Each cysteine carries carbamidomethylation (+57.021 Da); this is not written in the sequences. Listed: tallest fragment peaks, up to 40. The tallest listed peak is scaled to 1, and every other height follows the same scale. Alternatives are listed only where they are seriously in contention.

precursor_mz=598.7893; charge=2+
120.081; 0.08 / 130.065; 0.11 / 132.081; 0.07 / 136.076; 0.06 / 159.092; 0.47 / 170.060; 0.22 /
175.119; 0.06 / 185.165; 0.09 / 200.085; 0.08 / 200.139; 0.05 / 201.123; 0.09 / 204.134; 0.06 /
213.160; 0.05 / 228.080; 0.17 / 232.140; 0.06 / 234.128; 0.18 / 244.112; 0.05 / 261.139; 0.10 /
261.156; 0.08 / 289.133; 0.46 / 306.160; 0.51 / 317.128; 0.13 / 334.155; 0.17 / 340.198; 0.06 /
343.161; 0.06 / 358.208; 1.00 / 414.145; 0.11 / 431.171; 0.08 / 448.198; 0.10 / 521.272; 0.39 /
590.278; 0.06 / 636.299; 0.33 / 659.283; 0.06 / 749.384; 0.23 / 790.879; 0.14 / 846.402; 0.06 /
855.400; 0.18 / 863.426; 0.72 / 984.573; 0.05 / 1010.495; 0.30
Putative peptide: WFNIDYPGGK 0.99
Error: -1.8 ppm
Cleavages seen: 8 of 9
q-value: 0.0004
Precursor neutral mass: 1195.564 Da
Residues whose order the peaks leave open: G9-K10
What each peak is:
204.134 y2 +GK
261.156 y3 +G
358.208 y4 +P
521.272 y5 +Y
261.139 y5++
636.299 y6 +D
749.384 y7 +I
863.426 y8 +N
1010.495 y9 +F
334.155 b2 +WF
448.198 b3 +N
340.198 y4-H2O
846.402 y8-NH3
431.171 b3-NH3
659.283 b5-NH3
306.160 a2
590.278 p-NH3++
343.161 internal-NID
120.081 imm. F
136.076 imm. Y
159.092 imm. W

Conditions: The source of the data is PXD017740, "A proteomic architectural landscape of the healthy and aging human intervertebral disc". The sample material stems from Homo sapiens. Spatial proteomics of human lumbar intervertebral discs from a young and an aged cadaver, sampling 11 locations (outer and inner annulus fibrosus, nucleus pulposus and transition zone) across three disc levels to build a reference proteome and describe age-related changes. Conditions of this sample: material: intervertebral disc; extract: 4M guanidine hydrochloride extract, tryptic peptides; fraction: high pH reversed-phase fraction 2. Cleavage enzyme: trypsin. Run on Orbitrap Fusion Lumos, fragmented with HCD.